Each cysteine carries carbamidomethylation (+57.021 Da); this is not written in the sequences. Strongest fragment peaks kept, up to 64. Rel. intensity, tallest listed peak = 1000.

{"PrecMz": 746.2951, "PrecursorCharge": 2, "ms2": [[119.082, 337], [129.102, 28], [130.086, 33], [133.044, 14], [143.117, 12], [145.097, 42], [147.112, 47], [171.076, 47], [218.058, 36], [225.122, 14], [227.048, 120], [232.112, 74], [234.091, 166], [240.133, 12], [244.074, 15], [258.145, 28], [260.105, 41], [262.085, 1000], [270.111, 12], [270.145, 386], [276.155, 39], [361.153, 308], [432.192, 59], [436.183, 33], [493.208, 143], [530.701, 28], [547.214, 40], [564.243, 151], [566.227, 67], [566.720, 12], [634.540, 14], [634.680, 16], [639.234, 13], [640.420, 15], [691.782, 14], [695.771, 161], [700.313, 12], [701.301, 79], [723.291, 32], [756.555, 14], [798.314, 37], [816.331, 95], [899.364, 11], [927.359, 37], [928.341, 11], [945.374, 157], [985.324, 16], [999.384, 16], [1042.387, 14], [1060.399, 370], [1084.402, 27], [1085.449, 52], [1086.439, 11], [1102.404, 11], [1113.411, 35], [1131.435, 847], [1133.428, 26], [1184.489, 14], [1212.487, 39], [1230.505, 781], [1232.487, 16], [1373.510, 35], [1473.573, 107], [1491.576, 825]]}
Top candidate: TCVADES[+27.9949]HAGCEK, 0.90
Modified residues: formylation on S7 | Chemical formula: C57H90N18O25S2 | Monoisotopic mass: 1490.5766 Da | Mass error: -0.6 ppm | Cleavages seen: 12 of 12 | Protein: Albumin (ALB, P02769) | Residues: 76-88 | Taxon: Bos taurus | Residues whose order the peaks leave open: none
Explained peaks:
  129.102 y1-H2O
  130.086 y1-NH3
  133.044 imm C(cam)
  147.112 y1
  218.058 internal GC
  232.112 internal CV-CO
  234.091 a2
  244.074 b2-H2O
  258.145 y2-H2O
  260.105 internal CV
  262.085 b2
  276.155 y2
  361.153 b3
  432.192 b4
  436.183 y3
  493.208 y4
  530.701 y9(2+)
  547.214 b5
  564.243 y5
  566.227 y10(2+)
  695.771 y12(2+)
  701.301 y6
  798.314 y7-H2O
  816.331 y7
  927.359 y8-H2O
  928.341 b8
  945.374 y8
  999.384 b9
  1042.387 y9-H2O
  1060.399 y9
  1113.411 y10-H2O
  1131.435 y10
  1212.487 y11-H2O
  1230.505 y11
  1373.510 y12-NH3
  1491.576 p

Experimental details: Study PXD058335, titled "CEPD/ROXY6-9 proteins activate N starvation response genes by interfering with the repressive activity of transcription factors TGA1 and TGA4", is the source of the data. The sample derives from Arabidopsis thaliana. Sample conditions: strain: Col-0; material: root; treatment: biotin 150 µM, 1 h; extract: streptavidin pull-down of biotinylated proteins. The digesting enzyme was trypsin. Note that the instrument was Q Exactive HF. These are deconvoluted peaks, so an ion of higher charge, the precursor included, can appear at its 1+ m/z.